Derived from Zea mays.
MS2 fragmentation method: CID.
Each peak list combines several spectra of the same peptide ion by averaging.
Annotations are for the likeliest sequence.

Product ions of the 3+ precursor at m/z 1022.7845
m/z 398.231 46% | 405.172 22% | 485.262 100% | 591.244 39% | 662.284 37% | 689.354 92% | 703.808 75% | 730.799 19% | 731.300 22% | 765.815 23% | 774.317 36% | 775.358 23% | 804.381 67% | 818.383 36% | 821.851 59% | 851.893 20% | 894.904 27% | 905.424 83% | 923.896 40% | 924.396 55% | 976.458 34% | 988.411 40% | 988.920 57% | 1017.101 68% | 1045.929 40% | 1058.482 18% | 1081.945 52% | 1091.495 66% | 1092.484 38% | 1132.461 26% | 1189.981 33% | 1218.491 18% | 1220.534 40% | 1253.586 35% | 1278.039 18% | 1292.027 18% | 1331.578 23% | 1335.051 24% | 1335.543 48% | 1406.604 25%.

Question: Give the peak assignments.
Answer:
* 398.231 = y_4+
* 485.262 = y_5+ +S
* 689.354 = y_7+ +GF
* 804.381 = y_8+ +D
* 905.424 = y_9+ +T
* 976.458 = y_10+ +A
* 1091.495 = y_11+ +D
* 1220.534 = y_12+ +E
* 1406.604 = y_13+ +W
* 703.808 = y_13++
* 405.172 = b_4+
* 591.244 = b_5+ +W
* 662.284 = b_6+ +A
* 818.383 = b_7+ +R
* 730.799 = b_13++
* 774.317 = b_14++ +S
* 923.896 = b_16++ +IW
* 988.411 = b_17++ +E
* 1045.929 = b_18++ +D
* 1335.051 = b_24++
* 765.815 = b_14-NH3++
* 821.851 = b_15-H2O++
* 1017.101 = parent-NH3+++
* 731.300 = b_13++ M+1
* 924.396 = b_16++ M+1
* 988.920 = b_17++ M+1
* 1092.484 = y_11+ M+1
* 1335.543 = b_24++ M+1

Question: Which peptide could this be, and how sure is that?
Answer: {"DFAAWARPEDGDESIWEDATDGFSPGPK": "99%"}

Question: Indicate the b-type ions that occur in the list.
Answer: b4, b5, b6, b7, b13, b14, b16, b17, b18 and b24.

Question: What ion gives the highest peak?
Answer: m/z 485.262 is labelled y_5+, which refers to the last 5 residues (SPGPK), charge 1+.